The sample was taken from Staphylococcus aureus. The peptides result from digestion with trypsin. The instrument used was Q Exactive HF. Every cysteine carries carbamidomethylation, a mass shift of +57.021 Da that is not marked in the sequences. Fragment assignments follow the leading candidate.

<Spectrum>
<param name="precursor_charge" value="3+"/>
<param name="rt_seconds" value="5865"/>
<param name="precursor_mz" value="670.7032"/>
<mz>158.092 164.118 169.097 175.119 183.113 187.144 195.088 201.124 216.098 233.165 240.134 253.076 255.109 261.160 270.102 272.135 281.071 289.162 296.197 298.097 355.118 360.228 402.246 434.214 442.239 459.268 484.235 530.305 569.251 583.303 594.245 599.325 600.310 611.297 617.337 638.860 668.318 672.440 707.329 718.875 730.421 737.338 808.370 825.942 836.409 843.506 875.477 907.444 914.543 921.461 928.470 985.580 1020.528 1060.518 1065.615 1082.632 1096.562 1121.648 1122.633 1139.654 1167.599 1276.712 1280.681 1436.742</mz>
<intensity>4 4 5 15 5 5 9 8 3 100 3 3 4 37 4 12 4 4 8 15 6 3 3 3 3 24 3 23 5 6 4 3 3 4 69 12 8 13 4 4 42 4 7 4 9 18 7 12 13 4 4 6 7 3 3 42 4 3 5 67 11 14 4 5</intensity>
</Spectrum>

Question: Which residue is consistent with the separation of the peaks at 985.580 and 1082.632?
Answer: With a residue mass of 97.053, proline (P) matches the gap of 97.052.

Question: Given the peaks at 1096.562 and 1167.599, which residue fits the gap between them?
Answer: The spacing of 71.037 matches alanine (A), whose residue mass is 71.037.

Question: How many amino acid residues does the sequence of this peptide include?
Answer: Peptide length = 19 residues.

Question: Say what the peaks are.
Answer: 175.119: y1 | 289.162: y2 | 402.246: y3 | 459.268: y4 | 530.305: y5 | 617.337: y6 | 730.421: y7 | 843.506: y8 | 914.543: y9 | 985.580: y10 | 1082.632: y11 | 1139.654: y12 | 1276.712: y13 | 638.860: y13++ | 1436.742: y14 | 718.875: y14++ | 825.942: y16++ | 875.477: y17++ | 261.160: b2 | 360.228: b3 | 928.470: b8 | 1096.562: b10 | 1167.599: b11 | 1280.681: b12 | 158.092: y1-NH3 | 272.135: y2-NH3 | 442.239: y4-NH3 | 599.325: y6-H2O | 600.310: y6-NH3 | 1065.615: y11-NH3 | 1121.648: y12-H2O | 1122.633: y12-NH3 | 233.165: a2 | 169.097: internal PA | 183.113: internal VT-H2O | 195.088: internal HG | 201.124: internal VT | 216.098: internal SAG | 240.134: internal PAA | 270.102: internal CH-CO | 298.097: internal CH | 355.118: internal CHG

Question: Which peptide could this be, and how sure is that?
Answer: FIVTLCHGPAALLSAGLNR
ID confidence: near certain

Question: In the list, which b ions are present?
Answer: b2, b3, b8, b10, b11 and b12.

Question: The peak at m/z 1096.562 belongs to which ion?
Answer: That peak, m/z 1096.562, is b10: the first 10 residues (FIVTLCHGPA), charge 1+.